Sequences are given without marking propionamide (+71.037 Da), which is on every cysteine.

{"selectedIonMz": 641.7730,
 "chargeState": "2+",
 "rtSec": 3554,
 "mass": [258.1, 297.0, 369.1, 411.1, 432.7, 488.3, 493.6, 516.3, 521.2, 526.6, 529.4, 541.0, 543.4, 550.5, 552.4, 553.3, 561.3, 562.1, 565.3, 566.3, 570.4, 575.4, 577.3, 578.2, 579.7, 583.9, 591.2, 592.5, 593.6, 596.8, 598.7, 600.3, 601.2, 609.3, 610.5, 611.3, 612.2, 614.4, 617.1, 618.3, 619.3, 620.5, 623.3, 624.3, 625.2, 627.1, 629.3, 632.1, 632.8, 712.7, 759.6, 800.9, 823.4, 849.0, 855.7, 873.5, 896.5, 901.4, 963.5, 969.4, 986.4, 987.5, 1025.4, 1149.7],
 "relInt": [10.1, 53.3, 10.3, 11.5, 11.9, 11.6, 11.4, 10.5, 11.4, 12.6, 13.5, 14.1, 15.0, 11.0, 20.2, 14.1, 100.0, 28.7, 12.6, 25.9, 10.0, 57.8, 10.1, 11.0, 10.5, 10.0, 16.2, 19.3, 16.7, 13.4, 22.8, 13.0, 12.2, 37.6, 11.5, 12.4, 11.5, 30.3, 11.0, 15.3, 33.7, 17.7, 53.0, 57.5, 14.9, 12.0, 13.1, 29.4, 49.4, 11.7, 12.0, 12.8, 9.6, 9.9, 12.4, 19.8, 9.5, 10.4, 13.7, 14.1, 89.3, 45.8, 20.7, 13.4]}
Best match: WAEYHADIYD
Assignment confidence: 0.99
Not ruled out: none close
Molecular formula: C60H75N13O19 | Precursor mass error: +1.0 ppm | Cleavages seen: 5 of 9 | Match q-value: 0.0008 | From protein: 14 kDa phosphohistidine phosphatase (PHPT1, Q9NRX4) | Location: 49-58 | Taxon: Homo sapiens | Cleavage: one end was not made by the enzyme | Order not shown by the fragments: W1-A2, Y4-D7
Fragment matches:
mz,ion
258.1,b2
297.0,y2
369.1,b3-H2O
575.4,b9++
632.8,parent-H2O++
873.5,b7
896.5,y7
986.4,b8
987.5,b8 isotope
1025.4,y8
1149.7,b9

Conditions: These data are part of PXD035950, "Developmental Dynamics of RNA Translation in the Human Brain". Source organism: Homo sapiens. The sample: material: neurons. The peptides result from digestion with trypsin. Peptides were fragmented with CID and the spectra were recorded on LTQ Orbitrap Velos. Low-resolution MS/MS; allow 0.5 m/z on fragment masses.